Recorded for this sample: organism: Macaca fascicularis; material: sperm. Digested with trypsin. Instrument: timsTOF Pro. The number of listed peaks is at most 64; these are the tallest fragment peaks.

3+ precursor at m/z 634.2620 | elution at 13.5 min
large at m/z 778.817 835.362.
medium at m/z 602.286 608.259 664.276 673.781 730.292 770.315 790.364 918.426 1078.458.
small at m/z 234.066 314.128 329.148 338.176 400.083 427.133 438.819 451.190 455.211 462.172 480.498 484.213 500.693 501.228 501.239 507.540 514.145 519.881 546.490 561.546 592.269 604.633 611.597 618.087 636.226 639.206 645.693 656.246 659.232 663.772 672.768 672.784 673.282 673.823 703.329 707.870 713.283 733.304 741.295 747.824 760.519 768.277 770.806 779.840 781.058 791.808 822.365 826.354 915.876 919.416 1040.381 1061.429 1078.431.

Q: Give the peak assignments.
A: y2 +YR 338.176, y3 +Y 501.239, y4 +T 602.286, y5 +T 703.329, y6 +S 790.364, y7 +Q 918.426, y8 +C(cam) 1078.458, y9++ +H 608.259, y10++ +E 672.784, y11++ +D 730.292, y12++ +P 778.817, y13++ +L 835.362, y3-NH3 484.213, y8-NH3 1061.429, y10-H2O++ 663.772, y10-NH3++ 664.276, y12-NH3++ 770.315, y13-H2O++ 826.354, internal EHC(cam) 427.133, internal LPDE 455.211, y10++ isotope 673.282, y10++ 2nd isotope 673.781

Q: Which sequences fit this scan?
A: AC(cam)LPDEHC(cam)QSTTYYR
Confidence: 0.99